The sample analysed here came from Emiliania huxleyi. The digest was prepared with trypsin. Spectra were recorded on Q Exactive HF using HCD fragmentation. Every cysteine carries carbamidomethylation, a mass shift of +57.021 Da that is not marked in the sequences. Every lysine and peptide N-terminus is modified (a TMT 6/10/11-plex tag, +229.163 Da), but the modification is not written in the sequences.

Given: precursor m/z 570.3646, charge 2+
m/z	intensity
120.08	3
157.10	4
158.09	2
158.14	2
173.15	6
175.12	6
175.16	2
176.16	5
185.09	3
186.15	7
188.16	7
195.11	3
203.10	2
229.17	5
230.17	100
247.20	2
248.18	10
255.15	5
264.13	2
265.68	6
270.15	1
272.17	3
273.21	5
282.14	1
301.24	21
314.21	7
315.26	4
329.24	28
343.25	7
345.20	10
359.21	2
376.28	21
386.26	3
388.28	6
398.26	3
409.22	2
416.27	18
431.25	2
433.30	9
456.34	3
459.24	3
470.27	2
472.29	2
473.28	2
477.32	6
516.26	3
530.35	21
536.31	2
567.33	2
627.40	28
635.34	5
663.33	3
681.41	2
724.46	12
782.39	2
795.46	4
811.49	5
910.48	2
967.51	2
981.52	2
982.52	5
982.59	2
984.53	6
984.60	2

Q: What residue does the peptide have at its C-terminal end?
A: Lysine (K).

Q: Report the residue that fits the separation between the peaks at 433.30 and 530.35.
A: The gap equals 97.05 and corresponds to proline (P), which has a residue mass of 97.05.

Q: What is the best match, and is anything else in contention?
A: VSPPPGK (high)

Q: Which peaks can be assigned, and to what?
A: 230.17 intact tag, 264.13 SPP-H2O internal, 282.14 SPP internal, 301.24 a(1), 314.21 y(4)²⁺, 329.24 b(1), 376.28 y(1), 388.28 a(2), 398.26 b(2)-H2O, 416.27 b(2), 433.30 y(2), 530.35 y(3), 627.40 y(4), 724.46 y(5), 811.49 y(6)

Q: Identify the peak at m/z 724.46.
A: m/z 724.46, ion y(5), the last 5 residues (PPPGK), charge 1+.

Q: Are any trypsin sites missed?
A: No.

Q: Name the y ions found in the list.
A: y1, y2, y3, y4, y5 and y6.

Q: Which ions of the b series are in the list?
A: b1 and b2.